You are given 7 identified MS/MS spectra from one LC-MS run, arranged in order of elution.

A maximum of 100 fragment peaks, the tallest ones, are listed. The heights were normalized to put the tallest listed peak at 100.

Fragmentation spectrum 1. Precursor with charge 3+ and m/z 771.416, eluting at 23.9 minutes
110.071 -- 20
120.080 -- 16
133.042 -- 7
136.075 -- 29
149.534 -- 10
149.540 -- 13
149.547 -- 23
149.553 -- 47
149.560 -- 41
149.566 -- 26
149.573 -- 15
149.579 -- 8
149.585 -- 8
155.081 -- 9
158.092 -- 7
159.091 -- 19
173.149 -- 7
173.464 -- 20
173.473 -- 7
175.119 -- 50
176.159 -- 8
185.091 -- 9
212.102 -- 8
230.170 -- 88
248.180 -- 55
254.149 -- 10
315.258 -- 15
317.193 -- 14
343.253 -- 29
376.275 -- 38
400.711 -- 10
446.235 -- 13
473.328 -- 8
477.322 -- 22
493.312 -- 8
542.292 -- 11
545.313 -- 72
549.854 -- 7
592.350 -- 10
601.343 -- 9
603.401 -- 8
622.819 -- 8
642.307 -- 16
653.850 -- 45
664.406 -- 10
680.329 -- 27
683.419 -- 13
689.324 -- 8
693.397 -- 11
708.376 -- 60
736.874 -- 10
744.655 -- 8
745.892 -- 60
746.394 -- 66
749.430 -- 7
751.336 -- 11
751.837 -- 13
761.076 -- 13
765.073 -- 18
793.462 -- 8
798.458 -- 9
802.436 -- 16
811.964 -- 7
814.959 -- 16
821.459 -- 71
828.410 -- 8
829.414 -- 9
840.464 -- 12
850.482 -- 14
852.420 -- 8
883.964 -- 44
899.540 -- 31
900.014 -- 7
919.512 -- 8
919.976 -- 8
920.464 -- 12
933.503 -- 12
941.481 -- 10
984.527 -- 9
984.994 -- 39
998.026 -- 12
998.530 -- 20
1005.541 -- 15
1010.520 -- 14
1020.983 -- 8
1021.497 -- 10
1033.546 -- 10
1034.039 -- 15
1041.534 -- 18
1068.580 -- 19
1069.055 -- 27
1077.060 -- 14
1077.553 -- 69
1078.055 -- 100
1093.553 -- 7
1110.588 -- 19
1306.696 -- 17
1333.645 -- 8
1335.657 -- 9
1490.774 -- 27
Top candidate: [TMT6plex]-LSDYLPSPYK[TMT6plex]NEEAAR via the M+1 peak (almost certain, 99%)
Annotated peaks:
  136.075 imm(Y)
  158.092 y1-NH3
  175.119 y1
  230.170 intact tag
  315.258 a1
  317.193 y3
  343.253 b1
  446.235 y4
  545.313 b3
  653.850 y9^2+
  689.324 y6
  708.376 b4
  745.892 y11^2+
  746.394 y11^2+ isotope
  765.073 p-H2O^3+
  793.462 a5
  802.436 y12^2+
  811.964 b10^2+
  821.459 b5
  883.964 y13^2+
  933.503 b12^2+
  941.481 y14^2+
  984.994 y15^2+
  998.026 b13^2+
  998.530 b13^2+ isotope
  1005.541 b7
  1033.546 b14^2+
  1034.039 b14^2+ isotope
  1069.055 b15^2+
  1306.696 y9
  1490.774 y11

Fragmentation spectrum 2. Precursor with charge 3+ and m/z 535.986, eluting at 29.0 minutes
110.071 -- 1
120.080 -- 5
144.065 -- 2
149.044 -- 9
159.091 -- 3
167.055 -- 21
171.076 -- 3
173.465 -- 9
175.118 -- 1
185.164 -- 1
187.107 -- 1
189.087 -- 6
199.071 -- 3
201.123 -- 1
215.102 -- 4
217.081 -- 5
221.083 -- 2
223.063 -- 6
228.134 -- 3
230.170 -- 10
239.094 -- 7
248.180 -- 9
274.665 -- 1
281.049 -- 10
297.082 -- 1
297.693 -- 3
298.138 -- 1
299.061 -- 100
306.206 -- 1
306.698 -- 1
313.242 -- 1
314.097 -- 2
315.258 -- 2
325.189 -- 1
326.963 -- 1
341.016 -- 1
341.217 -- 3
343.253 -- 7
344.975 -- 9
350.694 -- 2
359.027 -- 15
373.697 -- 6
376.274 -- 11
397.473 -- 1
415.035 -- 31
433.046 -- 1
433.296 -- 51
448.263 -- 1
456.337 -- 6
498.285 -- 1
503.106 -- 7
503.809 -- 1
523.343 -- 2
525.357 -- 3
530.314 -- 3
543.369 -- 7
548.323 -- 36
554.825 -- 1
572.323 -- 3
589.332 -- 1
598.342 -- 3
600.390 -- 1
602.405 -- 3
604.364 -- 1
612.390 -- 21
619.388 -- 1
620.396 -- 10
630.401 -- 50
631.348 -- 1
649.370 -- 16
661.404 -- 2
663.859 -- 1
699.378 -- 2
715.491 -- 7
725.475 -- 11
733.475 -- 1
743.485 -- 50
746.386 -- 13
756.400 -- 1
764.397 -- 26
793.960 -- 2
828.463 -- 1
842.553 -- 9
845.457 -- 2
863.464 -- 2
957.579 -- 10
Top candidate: [TMT6plex]-ILSSLVDTN[Deamidated]GK[TMT6plex] (almost certain, 99%)
Annotated peaks:
  187.107 internal VD-CO
  189.087 internal DT-CO
  199.071 internal DT-H2O
  201.123 internal LS
  215.102 internal VD
  217.081 internal DT
  230.170 intact tag
  274.665 y3^2+
  315.258 a1
  325.189 y4^2+
  343.253 b1
  373.697 y5-H2O^2+
  376.274 y1
  433.296 y2
  456.337 b2
  525.357 b3-H2O
  530.314 p-NH3^3+
  543.369 b3
  548.323 y3
  602.405 a4
  612.390 b4-H2O
  630.401 b4
  649.370 y4
  715.491 a5
  725.475 b5-H2O
  743.485 b5
  746.386 y5-H2O
  764.397 y5
  842.553 b6
  845.457 y6-H2O
  863.464 y6
  957.579 b7

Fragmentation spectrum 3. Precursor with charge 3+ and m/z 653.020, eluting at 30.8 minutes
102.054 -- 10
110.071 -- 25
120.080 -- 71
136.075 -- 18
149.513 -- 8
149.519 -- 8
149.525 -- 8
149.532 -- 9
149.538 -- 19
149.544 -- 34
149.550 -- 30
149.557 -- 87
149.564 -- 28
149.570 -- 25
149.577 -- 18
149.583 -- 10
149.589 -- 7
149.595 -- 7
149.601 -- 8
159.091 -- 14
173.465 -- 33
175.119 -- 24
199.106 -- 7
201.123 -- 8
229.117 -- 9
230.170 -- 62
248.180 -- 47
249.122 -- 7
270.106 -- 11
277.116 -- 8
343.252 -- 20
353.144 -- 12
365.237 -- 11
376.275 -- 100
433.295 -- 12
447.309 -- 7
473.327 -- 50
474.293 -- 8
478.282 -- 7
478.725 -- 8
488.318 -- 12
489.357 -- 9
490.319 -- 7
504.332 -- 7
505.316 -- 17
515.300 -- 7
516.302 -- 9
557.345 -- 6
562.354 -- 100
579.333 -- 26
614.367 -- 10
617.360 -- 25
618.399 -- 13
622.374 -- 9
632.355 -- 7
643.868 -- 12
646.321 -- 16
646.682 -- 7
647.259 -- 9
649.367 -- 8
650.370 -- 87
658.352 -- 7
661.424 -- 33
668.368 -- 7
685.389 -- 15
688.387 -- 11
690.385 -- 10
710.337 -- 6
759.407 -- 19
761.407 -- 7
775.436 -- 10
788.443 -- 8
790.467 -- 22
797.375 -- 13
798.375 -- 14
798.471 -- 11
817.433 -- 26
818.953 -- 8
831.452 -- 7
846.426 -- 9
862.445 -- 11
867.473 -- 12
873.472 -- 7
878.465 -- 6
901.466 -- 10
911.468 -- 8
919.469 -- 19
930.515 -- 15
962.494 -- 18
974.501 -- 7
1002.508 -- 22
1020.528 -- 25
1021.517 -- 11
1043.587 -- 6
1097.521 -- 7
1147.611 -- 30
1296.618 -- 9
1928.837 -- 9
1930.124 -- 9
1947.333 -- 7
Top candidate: [TMT6plex]-TFTAPN[Deamidated]GTFEVWK[TMT6plex] (highly likely, 95%)
Annotated peaks:
  102.054 imm(E)
  120.080 imm(F)
  159.091 imm(W)
  230.170 intact tag
  270.106 internal PN[Deamidated]G
  376.275 y1
  478.282 b2
  562.354 y2
  579.333 b3
  622.374 a4
  632.355 b4-H2O
  650.370 b4
  661.424 y3
  790.467 y4
  862.445 b6
  901.466 b7-H2O
  919.469 b7
  1002.508 b8-H2O
  1020.528 b8
  1296.618 b10

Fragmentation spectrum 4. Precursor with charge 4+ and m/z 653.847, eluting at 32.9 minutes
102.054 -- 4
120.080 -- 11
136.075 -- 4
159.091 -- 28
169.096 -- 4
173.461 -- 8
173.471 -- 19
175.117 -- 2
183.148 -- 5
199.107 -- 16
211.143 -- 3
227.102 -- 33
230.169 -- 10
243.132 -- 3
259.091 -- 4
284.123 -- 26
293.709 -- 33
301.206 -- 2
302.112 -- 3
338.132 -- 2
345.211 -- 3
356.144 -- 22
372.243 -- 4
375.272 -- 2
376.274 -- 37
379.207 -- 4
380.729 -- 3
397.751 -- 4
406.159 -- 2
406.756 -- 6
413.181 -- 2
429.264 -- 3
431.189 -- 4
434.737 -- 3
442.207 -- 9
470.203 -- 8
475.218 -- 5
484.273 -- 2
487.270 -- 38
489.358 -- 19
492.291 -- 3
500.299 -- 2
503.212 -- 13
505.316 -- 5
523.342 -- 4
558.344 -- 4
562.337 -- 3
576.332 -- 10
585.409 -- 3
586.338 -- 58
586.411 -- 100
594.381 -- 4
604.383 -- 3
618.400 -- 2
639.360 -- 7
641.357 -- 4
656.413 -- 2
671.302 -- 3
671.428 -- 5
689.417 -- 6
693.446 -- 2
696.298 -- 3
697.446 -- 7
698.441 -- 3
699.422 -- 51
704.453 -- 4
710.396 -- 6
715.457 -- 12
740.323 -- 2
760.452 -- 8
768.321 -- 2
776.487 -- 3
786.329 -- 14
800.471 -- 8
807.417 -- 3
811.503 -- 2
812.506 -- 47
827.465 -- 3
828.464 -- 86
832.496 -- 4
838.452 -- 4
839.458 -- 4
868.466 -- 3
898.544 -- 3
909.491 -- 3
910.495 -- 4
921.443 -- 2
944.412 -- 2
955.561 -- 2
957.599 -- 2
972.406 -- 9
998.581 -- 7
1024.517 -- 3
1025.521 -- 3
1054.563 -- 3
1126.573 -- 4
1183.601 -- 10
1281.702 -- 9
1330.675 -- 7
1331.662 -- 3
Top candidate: [TMT6plex]-AADVLEPEEFPADWPEPLK[TMT6plex] via the M+1 peak (almost certain, 99%)
Annotated peaks:
  102.054 imm(E)
  120.080 imm(F)
  159.091 imm(W)
  169.096 internal PA
  183.148 internal PL-CO
  199.107 internal EP-CO
  211.143 internal PL
  227.102 internal EP
  230.169 intact tag
  243.132 internal LE
  259.091 internal EE
  284.123 internal PAD
  293.709 y3^2+
  301.206 b1
  302.112 internal DW
  338.132 internal EPE-H2O
  356.144 internal EPE
  372.243 b2
  376.274 y1
  397.751 y5-H2O^2+
  406.159 internal EEF
  406.756 y5^2+
  413.181 internal WPE
  431.189 internal FPAD
  470.203 internal PADW
  487.270 b3
  489.358 y2
  503.212 internal PEEF
  558.344 a4
  586.338 b4
  586.411 y3
  641.357 y9^2+
  671.302 internal PEEFPA
  671.428 a5
  696.298 internal PADWPE
  697.446 y4-H2O
  699.422 b5
  715.457 y4
  800.471 a6
  812.506 y5
  828.464 b6
  998.581 y6
  1054.563 b8
  1183.601 b9
  1281.702 y9
  1330.675 b10

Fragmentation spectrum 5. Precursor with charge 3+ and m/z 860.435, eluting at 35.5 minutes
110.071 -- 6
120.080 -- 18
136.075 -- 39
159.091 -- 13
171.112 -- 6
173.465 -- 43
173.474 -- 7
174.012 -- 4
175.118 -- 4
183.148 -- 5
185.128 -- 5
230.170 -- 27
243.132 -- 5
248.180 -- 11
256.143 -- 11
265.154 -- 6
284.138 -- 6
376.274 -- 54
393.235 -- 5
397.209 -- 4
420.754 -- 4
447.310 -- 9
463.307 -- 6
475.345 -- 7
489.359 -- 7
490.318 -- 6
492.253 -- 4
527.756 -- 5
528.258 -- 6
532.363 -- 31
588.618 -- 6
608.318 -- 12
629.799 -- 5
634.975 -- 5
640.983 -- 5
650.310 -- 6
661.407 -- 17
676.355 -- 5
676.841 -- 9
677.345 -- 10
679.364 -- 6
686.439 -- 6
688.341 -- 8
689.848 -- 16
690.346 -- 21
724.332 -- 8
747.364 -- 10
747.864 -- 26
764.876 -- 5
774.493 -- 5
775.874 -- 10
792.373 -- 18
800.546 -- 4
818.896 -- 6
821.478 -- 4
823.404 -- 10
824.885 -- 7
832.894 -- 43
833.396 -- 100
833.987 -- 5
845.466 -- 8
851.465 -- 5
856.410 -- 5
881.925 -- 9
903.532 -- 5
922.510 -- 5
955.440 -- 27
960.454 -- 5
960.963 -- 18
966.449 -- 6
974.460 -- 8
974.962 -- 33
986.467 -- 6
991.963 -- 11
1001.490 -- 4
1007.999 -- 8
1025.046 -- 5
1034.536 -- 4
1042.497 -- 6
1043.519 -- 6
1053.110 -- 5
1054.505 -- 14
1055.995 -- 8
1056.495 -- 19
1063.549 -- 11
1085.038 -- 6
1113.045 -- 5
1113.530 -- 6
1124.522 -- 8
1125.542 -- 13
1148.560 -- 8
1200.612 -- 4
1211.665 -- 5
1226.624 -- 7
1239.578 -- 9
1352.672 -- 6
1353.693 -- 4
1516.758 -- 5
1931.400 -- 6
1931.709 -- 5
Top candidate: [TMT6plex]-TNMTDYVANLYC[Carbamidomethyl]ELEGVK[TMT6plex] via the M+1 peak (almost certain, 99%)
Annotated peaks:
  136.075 imm(Y)
  230.170 intact tag
  376.274 y1
  475.345 y2
  532.363 y3
  661.407 y4
  677.345 b4
  774.493 y5
  792.373 b5
  903.532 y6
  955.440 b6
  1054.505 b7
  1125.542 b8
  1226.624 y8
  1239.578 b9
  1352.672 b10

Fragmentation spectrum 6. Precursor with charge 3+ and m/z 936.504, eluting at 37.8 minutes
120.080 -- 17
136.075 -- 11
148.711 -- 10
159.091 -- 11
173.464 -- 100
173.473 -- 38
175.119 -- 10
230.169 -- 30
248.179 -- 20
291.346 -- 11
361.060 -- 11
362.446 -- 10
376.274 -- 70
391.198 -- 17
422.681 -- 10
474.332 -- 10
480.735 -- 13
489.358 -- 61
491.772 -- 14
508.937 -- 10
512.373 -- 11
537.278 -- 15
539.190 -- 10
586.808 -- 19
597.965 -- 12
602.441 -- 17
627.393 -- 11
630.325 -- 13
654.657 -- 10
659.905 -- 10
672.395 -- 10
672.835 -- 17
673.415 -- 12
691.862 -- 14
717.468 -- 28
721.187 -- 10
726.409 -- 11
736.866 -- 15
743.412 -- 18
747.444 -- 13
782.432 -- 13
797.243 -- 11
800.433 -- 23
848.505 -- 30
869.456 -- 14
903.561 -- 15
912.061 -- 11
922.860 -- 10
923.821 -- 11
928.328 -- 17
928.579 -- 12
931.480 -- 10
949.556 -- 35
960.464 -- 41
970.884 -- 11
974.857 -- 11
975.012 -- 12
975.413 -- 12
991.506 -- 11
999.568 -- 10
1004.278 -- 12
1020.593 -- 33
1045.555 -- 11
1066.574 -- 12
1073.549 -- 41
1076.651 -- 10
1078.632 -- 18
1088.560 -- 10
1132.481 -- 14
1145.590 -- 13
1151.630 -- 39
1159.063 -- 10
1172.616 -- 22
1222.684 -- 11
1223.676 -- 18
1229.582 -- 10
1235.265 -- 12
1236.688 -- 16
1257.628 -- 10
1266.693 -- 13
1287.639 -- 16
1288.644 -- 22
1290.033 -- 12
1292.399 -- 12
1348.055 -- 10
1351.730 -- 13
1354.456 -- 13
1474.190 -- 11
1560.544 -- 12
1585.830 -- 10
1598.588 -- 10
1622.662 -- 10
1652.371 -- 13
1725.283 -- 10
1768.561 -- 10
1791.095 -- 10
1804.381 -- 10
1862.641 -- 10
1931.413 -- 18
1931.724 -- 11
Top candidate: [TMT6plex]-LDGDIGC[Carbamidomethyl]LVN[Deamidated]GAGLAMATMDIIK[TMT6plex] (highly likely, 90%)
Annotated peaks:
  230.169 intact tag
  376.274 y1
  489.358 y2
  602.441 y3
  630.325 b4
  717.468 y4
  743.412 b5
  800.433 b6
  848.505 y5
  949.556 y6
  960.464 b7
  1020.593 y7
  1045.555 a8
  1073.549 b8
  1151.630 y8
  1172.616 b9
  1287.639 b10
  1288.644 b10 isotope

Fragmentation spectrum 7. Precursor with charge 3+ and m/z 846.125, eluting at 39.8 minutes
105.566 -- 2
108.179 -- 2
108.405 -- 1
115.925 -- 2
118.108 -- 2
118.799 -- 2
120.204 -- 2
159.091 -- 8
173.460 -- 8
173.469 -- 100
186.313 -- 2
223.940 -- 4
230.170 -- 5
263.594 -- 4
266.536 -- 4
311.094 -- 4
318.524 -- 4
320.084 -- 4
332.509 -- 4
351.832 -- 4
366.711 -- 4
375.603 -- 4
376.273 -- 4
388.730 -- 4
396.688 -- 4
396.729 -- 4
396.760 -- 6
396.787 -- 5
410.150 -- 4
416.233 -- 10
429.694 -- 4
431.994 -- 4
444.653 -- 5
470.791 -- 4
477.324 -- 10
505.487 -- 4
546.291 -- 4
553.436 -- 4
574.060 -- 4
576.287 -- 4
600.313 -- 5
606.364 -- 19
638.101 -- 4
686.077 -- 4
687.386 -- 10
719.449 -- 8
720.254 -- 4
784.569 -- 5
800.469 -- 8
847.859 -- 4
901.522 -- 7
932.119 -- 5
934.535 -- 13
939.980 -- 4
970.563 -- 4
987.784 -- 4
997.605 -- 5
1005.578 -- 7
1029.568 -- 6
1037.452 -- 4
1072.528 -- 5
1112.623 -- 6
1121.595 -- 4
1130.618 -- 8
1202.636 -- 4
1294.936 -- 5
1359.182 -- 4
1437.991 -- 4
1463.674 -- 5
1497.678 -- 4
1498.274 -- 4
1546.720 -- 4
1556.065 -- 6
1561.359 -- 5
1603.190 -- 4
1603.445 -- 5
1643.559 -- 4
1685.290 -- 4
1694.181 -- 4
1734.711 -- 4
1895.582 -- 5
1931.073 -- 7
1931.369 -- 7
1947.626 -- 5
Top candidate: [TMT6plex]-AN[Deamidated]GLTLTQTWNTANTLETK[TMT6plex] (almost certain, 98%)
Annotated peaks:
  159.091 imm(W)
  230.170 intact tag
  376.273 y1
  416.233 b2
  477.324 y2
  606.364 y3
  687.386 b5
  719.449 y4
  800.469 b6
  901.522 b7
  934.535 y6
  1005.578 y7
  1029.568 b8
  1112.623 b9-H2O
  1130.618 b9
  1202.636 y9-H2O

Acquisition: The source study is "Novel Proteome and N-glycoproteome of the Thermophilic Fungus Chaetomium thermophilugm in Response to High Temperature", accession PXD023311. The biological source of the sample is Thermochaetoides thermophila. Experimental condition: strain: CGMCC 3.17990; material: mycelium; medium: CCM medium; time: 3 days growth; temperature: 30, 50 and 55 °C mixed in one TMT set; fraction: 6. Peptides were generated by digestion with trypsin. Measured on Q Exactive Plus (HCD).